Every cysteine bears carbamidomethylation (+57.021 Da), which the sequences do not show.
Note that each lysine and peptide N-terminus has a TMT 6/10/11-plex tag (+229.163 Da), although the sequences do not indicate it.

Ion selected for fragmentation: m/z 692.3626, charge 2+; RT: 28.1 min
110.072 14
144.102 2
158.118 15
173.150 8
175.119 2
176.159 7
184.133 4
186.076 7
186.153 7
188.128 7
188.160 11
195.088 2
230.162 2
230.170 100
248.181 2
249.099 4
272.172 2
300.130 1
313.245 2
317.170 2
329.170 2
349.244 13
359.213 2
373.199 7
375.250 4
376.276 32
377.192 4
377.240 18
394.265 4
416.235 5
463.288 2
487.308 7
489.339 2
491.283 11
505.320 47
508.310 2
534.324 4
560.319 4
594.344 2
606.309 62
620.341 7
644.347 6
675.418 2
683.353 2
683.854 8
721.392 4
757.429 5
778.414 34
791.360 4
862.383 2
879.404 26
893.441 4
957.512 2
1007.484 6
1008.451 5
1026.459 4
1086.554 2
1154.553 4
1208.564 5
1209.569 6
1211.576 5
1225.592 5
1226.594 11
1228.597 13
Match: FNDGTDEK [secure]
Elemental formula: C54[13C]8H96N12[15N]2O21; Monoisotopic mass: 1382.7084 Da; Error: +1.7 ppm; Matched intensity: 64%; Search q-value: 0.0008; Protein's organism: Mus musculus
Fragment assignments: 230.170 = tag ion, 349.244 = a1, 376.276 = y1, 377.240 = b1, 463.288 = a2, 487.308 = y2-H2O, 491.283 = b2, 505.320 = y2, 606.309 = b3, 620.341 = y3, 683.353 = prec-H2O^2, 683.854 = prec-NH3^2, 721.392 = y4, 778.414 = y5, 862.383 = b6-NH3, 879.404 = b6, 893.441 = y6, 1007.484 = y7, 1008.451 = b7

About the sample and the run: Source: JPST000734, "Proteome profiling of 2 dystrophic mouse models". The sample is from Mus musculus. Sample conditions: strain: C57BL/6 background; material: tibialis anterior muscle; health: mixed: healthy and Duchenne muscular dystrophy models; time: 80 weeks of age; multiplexed genotypes: wild type, mdx, mdx52 (3 mice each); fraction: IEF fraction 02. Proteolysis: trypsin. Run on Q Exactive, fragmented with HCD.